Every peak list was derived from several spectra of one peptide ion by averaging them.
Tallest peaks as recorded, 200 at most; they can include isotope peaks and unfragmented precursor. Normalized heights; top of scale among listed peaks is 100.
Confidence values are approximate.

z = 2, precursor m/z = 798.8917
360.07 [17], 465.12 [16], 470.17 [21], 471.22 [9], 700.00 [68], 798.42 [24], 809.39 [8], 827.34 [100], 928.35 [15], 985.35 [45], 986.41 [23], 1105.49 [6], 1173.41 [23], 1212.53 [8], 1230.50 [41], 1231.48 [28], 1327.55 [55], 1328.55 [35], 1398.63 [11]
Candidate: VVAPGSTGTPMMYTGK (90%)
Elemental formula: C69H113N17O22S2
Theoretical neutral mass: 1595.7688 Da
Backbone bonds with an ion: 7 of 15
Peak annotations: 827.34 -> y7 | 928.35 -> y8 | 465.12 -> y8(2+) | 985.35 -> y9 | 1173.41 -> y11 | 1230.50 -> y12 | 1327.55 -> y13 | 1398.63 -> y14 | 700.00 -> y14(2+) | 809.39 -> y7-18 | 1212.53 -> y12-18 | 986.41 -> y9 13C | 1231.48 -> y12 13C | 1328.55 -> y13 13C

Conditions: Taxon: Zea mays. Tandem mass spectra were obtained by HCD. Fragments were measured at unit resolution, so match them within 0.5 m/z.